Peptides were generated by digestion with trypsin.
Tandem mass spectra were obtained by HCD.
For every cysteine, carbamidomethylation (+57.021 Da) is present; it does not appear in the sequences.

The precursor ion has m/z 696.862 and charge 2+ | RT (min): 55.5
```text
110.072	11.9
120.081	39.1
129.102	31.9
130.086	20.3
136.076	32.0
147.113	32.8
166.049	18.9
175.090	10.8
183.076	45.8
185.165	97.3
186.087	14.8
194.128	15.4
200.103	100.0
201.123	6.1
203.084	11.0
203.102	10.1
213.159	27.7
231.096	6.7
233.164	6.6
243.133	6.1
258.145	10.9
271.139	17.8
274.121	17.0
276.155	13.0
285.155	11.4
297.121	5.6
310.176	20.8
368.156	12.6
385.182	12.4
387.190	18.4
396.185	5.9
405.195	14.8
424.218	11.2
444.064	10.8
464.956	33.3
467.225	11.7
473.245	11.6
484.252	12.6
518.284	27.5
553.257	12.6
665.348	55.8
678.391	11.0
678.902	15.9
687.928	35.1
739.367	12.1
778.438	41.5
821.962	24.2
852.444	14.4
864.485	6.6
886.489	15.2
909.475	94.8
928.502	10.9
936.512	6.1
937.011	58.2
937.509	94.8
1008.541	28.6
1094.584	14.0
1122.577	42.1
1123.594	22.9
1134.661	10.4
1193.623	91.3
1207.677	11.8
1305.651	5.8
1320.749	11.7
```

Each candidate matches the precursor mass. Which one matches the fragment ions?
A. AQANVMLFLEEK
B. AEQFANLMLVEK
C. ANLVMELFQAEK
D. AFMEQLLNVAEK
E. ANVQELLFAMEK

AQANVMLFLEEK, option A. In terms of matched b and y ions, the counts are 14 for A, 2 for B, 3 for C, 2 for D and 4 for E.

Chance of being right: 99%
Fragment assignments:
120.081  imm F
129.102  y1-H2O+
130.086  y1-NH3+
147.113  y1+
183.076  b2-NH3+
186.087  int(AN)
200.103  b2+
243.133  int(LE)
258.145  y2-H2O+
271.139  b3+
276.155  y2+
285.155  int(ANV)
368.156  b4-NH3+
385.182  b4+
387.190  y3-H2O+
405.195  y3+
467.225  b5-NH3+
484.252  b5+
518.284  y4+
665.348  y5+
778.438  y6+
909.475  y7+
1008.541  y8+
1122.577  y9+
1193.623  y10+